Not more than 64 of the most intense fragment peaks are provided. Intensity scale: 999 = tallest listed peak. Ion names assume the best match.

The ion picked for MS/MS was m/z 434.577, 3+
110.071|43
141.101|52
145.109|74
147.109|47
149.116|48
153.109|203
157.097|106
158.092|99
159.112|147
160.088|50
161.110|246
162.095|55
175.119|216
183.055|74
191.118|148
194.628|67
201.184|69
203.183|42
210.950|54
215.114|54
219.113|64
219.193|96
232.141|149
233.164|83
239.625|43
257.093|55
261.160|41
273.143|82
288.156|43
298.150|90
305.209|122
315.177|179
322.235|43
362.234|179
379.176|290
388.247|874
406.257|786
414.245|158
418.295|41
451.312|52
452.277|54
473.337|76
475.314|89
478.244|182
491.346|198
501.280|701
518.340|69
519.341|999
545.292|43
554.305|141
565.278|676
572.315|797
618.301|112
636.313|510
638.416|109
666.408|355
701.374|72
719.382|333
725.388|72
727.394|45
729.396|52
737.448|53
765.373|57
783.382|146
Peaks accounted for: {"175.119": "y_1 +R", "232.141": "y_2 +G", "379.176": "y_3 +M[Oxidation]", "478.244": "y_4 +V", "239.625": "y_4^2", "565.278": "y_5 +S", "636.313": "y_6 +A", "783.382": "y_7 +F", "406.257": "b_1 +[iTRAQ8plex]-T", "519.341": "b_2 +L", "666.408": "b_3 +F", "737.448": "b_4 +A", "158.092": "y_1-NH3", "215.114": "y_2-NH3", "315.177": "y_3-CH4SO", "414.245": "y_4-CH4SO", "501.280": "y_5-CH4SO", "572.315": "y_6-CH4SO", "618.301": "y_6-H2O", "719.382": "y_7-CH4SO", "765.373": "y_7-H2O", "491.346": "a_2", "638.416": "a_3", "191.118": "internal FA-CO", "219.113": "internal FA", "233.164": "internal LF-CO", "261.160": "internal LF"}
Potential peptides: {"[iTRAQ8plex]-TLFASVM[Oxidation]GR": "99%"}
Mods: an iTRAQ 8-plex tag on the N-terminus and oxidation on M7 | Elemental formula: C50[13C]7H96N15[15N]O16S | Monoisotopic mass: 1300.7116 Da | Share of listed intensity explained: 67% | Backbone bonds with an ion: 8 of 8 | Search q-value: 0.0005 | Organism: Phaeodactylum tricornutum

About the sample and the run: The biological material was derived from Phaeodactylum tricornutum. Peptides were produced with trypsin as the protease. Run on LTQ Orbitrap Velos.